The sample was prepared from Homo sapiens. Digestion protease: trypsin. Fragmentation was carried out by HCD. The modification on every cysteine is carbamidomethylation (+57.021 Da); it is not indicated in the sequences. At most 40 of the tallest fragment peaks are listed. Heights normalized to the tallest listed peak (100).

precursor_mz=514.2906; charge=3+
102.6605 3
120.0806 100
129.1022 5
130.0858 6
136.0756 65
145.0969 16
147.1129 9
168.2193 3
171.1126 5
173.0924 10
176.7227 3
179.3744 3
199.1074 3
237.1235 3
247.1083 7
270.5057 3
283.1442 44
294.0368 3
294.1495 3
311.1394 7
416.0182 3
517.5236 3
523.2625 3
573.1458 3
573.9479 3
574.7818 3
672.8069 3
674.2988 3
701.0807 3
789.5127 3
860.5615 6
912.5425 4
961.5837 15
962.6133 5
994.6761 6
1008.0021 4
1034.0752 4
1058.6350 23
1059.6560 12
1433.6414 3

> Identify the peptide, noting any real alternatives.
FYTAPTAIRLLM[Oxidation]K - 0.99

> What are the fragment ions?
120.0806 = imm. F | 129.1022 = y1-H2O | 130.0858 = y1-NH3 | 136.0756 = imm. Y | 145.0969 = int TA-CO | 147.1129 = y1 | 171.1126 = int PT-CO | 173.0924 = int TA | 199.1074 = int PT | 283.1442 = a2 | 294.1495 = y2 | 311.1394 = b2 | 789.5127 = y6 | 961.5837 = y8 | 1058.6350 = y9

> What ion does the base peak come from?
m/z 120.0806 is due to imm. F, that is, the immonium ion of phenylalanine.

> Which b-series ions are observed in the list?
b2.

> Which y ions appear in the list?
y1, y2, y6, y8 and y9.